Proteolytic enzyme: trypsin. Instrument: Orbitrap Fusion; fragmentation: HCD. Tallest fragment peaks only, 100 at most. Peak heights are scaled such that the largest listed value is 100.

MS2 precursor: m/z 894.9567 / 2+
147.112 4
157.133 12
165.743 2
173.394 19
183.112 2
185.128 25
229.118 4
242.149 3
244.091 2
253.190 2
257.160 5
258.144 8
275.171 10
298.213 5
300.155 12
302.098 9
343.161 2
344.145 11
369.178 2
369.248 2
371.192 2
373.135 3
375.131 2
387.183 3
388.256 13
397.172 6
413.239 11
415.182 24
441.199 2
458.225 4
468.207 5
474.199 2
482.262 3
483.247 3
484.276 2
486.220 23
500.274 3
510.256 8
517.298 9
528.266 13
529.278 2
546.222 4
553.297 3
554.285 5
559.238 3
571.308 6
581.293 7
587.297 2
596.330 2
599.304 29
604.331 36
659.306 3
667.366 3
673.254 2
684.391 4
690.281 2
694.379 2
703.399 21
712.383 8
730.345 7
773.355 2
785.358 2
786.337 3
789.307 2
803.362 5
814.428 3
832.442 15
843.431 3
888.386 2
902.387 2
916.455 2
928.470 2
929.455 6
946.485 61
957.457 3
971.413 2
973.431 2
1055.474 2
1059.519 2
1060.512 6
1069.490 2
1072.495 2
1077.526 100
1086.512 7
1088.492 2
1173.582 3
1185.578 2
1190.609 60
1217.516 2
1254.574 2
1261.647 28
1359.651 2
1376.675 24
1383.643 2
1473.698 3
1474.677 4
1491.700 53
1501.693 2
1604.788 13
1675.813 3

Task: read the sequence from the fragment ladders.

For the precursor at m/z 894.9567 in charge state 2+, the neutral mass is 1787.899 Da.

In the y series, reading runs from the C-terminus and begins at water plus a proton (19.018):
y1 147.112: +128.094 = K
y2 275.171: +128.059 = Q
y3 388.256: +113.085 = L/I
y4 517.298: +129.042 = E
y5 604.331: +87.033 = S
y6 703.399: +99.068 = V
y7 832.442: +129.043 = E
y8 946.485: +114.043 = N
y9 1077.526: +131.041 = M
y10 1190.609: +113.083 = L/I
y11 1261.647: +71.038 = A
y12 1376.675: +115.028 = D
y13 1491.700: +115.025 = D
y14 1604.788: +113.088 = L/I
y15 1675.813: +71.025 = A
Between the last y ion and the whole peptide (MH+): 113.09 = L/I

b ladder (N-terminus first), start = proton (1.007):
b2 185.128: +184.121 = tentatively A + L/I, order unknown
b3 298.213: +113.085 = L/I
b4 413.239: +115.026 = D
b5 528.266: +115.027 = D
b6 599.304: +71.038 = A
b7 712.383: +113.079 = L/I
b8 843.431: +131.048 = M
b10 1086.512: +243.081 = tentatively D + Q, or E + N, or G + W, order unknown
b11 1185.578: +99.066 = V

The peptide in the match is LAIDDALMNEVSEIQK, at 1787.898 Da by calculation. Telling L from I takes more than these masses.

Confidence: 0.99
Fragment assignments:
y1: 147.112
y2: 275.171
y3: 388.256
y4: 517.298
y5: 604.331
y6: 703.399
y7: 832.442
y8: 946.485
y9: 1077.526
y10: 1190.609
y11: 1261.647
y12: 1376.675
y13: 1491.700
y14: 1604.788
y15: 1675.813
b2: 185.128
b3: 298.213
b4: 413.239
b5: 528.266
b6: 599.304
b7: 712.383
b8: 843.431
b10: 1086.512
b11: 1185.578
y2-H2O: 257.160
y2-NH3: 258.144
y4-NH3: 500.274
y7-H2O: 814.428
y8-H2O: 928.470
y8-NH3: 929.455
y9-H2O: 1059.519
y10-NH3: 1173.582
y12-NH3: 1359.651
y13-H2O: 1473.698
y13-NH3: 1474.677
b5-H2O: 510.256
b6-H2O: 581.293
b7-H2O: 694.379
b10-NH3: 1069.490
b13-H2O: 1383.643
a2: 157.133
a6: 571.308
a7: 684.391
int(ID): 229.118
int(IQ): 242.149
int(NE): 244.091
int(AID): 300.155
int(DDA): 302.098
int(NEV): 343.161
int(IDD): 344.145
int(EIQ): 371.192
int(MNE): 375.131
int(AIDD): 415.182
int(SEIQ): 458.225
int(MNEV): 474.199